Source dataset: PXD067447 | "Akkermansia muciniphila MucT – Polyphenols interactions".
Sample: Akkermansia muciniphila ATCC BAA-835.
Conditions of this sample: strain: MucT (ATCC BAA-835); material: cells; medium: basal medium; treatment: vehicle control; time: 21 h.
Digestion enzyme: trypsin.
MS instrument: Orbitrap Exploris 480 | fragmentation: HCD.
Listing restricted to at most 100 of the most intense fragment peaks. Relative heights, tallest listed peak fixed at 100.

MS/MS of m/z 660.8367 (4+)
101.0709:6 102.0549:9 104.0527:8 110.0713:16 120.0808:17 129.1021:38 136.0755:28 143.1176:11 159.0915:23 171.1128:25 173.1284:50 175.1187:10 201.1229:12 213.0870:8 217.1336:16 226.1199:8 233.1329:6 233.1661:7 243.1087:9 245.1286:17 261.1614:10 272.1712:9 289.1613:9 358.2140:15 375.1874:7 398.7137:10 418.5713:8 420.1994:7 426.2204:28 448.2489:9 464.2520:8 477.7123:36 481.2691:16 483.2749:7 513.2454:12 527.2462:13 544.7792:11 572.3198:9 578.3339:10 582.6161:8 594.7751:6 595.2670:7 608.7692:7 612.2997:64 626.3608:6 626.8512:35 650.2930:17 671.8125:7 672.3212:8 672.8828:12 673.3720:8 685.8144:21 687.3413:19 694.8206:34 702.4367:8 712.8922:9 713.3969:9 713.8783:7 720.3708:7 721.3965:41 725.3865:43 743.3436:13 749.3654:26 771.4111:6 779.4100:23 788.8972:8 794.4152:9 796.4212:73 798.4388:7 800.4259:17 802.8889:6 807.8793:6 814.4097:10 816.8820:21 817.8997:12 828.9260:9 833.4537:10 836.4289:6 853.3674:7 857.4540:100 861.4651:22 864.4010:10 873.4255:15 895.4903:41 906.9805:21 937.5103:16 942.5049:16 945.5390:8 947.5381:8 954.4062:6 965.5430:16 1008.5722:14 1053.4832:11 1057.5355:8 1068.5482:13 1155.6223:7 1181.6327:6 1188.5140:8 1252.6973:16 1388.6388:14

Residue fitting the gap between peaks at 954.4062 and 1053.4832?
The gap is 99.0770, which matches valine (V), residue mass 99.0684.

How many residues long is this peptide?
Its length is 22 residues.

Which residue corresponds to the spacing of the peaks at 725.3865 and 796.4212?
Subtraction gives 71.0347, which matches the residue mass of alanine (A) (71.0371).

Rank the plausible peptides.
SIKEEHDDVYTAPFLVALWHNR [0.99]

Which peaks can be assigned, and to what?
- 796.4212: y6
- 612.2997: y4
- 173.1284: a2
- 725.3865: y5
- 895.4903: y7
- 477.7123: b8++
- 626.8512: y10++
- 694.8206: b12++
- 426.2204: y3
- 136.0755: imm. Y
- 171.1128: int. VA
- 159.0915: imm. W
- 816.8820: b14++
- 685.8144: b12-H2O++
- 245.1286: int. PF
- 120.0808: imm. F
- 650.2930: b11-H2O++
- 110.0713: imm. H
- 217.1336: int. PF-CO
- 1252.6973: y10
- 873.4255: b15++
- 358.2140: int. PFL
- 1008.5722: y8
- 1388.6388: b12
- 527.2462: b9++
- 743.3436: b13++
- 201.1229: b2
- 143.1176: int. VA-CO
- 1053.4832: b9
- 398.7137: y6++
- 261.1614: int. FL
- 175.1187: y1
- 713.3969: y12++ isotope
- 102.0549: imm. E
- 289.1613: y2
- 794.4152: y13++
- 712.8922: y12++
- 448.2489: y7++
- 582.6161: b15+++
- 420.1994: b7++
- 595.2670: y4-NH3
- 233.1661: int. FL-CO
- 954.4062: b8
- 807.8793: b14-H2O++
Likely co-fragmented peptide: RGIEIGPVDMLIDSNVPR, charge 3, m/z 661.03; its peaks: y2 272.1712, b6 626.3608, y6 687.3413, y7 800.4259, b9 937.5103, b10 1068.5482, b11 1181.6327